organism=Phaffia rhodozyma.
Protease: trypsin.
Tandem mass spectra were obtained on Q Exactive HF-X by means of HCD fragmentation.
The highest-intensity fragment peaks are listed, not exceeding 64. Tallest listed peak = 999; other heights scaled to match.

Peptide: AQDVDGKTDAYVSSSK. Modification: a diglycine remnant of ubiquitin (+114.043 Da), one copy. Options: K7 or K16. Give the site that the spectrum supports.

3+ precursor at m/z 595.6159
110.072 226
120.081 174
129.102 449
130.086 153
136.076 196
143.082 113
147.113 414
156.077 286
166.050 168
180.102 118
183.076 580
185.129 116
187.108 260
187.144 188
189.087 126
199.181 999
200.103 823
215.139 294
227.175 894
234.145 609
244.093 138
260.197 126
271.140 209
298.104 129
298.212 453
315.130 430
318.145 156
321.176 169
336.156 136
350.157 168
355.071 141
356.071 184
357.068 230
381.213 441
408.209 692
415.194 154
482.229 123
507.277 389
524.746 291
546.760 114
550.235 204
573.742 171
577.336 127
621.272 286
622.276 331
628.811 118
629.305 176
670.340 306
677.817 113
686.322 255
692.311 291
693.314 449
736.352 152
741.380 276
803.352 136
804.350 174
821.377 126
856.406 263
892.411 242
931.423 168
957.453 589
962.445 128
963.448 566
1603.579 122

Compatible with y2 at 234.145, y4 at 408.209 and y9 at 957.453: K7. Not compatible: K16. With the modification at K7, the peptide reads AQDVDGK(+114.04)TDAYVSSSK.

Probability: 99%
Fragment ions:
129.102 → y1-H2O
130.086 → y1-NH3
136.076 → Y immonium
147.113 → y1
183.076 → b2-NH3
200.103 → b2
234.145 → y2
298.104 → b3-NH3
315.130 → b3
321.176 → y3
408.209 → y4
415.194 → DGK(+114.04) internal
507.277 → y5
628.811 → y11^2
670.340 → y6
686.322 → y12^2
741.380 → y7
856.406 → y8
957.453 → y9